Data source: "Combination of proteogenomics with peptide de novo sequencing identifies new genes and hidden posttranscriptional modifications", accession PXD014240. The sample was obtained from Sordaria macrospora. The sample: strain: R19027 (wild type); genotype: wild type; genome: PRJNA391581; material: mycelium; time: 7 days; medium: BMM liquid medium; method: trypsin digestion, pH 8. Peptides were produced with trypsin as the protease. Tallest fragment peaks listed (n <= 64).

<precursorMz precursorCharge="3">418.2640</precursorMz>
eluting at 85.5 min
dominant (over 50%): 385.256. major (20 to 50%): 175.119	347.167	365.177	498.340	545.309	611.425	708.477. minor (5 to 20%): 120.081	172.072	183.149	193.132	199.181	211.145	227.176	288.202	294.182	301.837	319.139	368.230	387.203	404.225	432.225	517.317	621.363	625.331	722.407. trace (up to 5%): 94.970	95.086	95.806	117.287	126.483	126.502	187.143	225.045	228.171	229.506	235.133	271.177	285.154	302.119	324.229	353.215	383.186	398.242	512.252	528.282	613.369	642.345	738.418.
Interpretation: LIGNFPLLPLR (0.99)
Precursor error: -0.1 ppm
Share of listed intensity explained: 69%
Cleavages seen: 8 of 10
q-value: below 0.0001
Taxon: Sordaria macrospora
Peaks accounted for: y3 = 385.256, y4 = 498.340, y1 = 175.119, y5 = 611.425, b5 = 545.309, y6 = 708.477, F immonium = 120.081, a2 = 199.181, y3-17 = 368.230, internal PL-28 = 183.149, internal PL = 211.145, internal GN = 172.072, internal IGNF = 432.225, b2 = 227.176, y3^2 = 193.132, a5 = 517.317, b6-17 = 625.331, y2 = 288.202, internal GNF = 319.139, b4 = 398.242, b7-17 = 738.418, internal PLL = 324.229, b5-17 = 528.282, y2-17 = 271.177, internal IGN = 285.154